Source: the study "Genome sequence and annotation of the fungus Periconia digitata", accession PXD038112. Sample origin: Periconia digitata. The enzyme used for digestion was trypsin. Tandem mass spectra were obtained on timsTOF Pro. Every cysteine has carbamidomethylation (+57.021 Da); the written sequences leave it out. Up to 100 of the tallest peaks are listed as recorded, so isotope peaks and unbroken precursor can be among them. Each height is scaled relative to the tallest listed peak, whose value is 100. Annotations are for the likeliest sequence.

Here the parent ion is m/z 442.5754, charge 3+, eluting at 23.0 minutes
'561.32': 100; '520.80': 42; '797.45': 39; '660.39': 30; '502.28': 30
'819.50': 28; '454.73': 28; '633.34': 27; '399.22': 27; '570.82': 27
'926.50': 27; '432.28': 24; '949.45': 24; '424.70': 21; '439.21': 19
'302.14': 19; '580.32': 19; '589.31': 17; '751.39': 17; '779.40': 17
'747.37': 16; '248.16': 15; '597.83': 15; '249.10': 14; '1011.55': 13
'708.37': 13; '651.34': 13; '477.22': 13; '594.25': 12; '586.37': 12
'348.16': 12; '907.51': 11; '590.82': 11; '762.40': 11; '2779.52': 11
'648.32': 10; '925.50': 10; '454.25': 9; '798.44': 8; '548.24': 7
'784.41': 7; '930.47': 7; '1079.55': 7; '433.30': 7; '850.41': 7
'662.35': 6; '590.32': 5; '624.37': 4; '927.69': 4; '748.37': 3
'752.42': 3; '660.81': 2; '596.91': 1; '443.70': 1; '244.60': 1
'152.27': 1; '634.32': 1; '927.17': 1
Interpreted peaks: y2 (248.16); y4 (432.28); y5 (561.32); y6 (660.39); y7 (797.45); y7 2+ (399.22); y8 (925.50); y8-H2O (907.51); y8-H2O 2+ (454.25); y8-NH3 2+ (454.73); b5-H2O (648.32); b7-NH3 2+ (439.21)
Candidate: WTLQHVEAITK 0.99
Modified residues: none; Molecular formula: C61H96N16O17; Monoisotopic mass: 1324.7139 Da; Bonds covered: 6 of 10; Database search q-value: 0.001; From protein: Carboxylic ester hydrolase (PDIGIT_LOCUS9791, A0A9W4UKR8); Residues: 415-425; Organism: Periconia digitata; Termini: one end was not made by the enzyme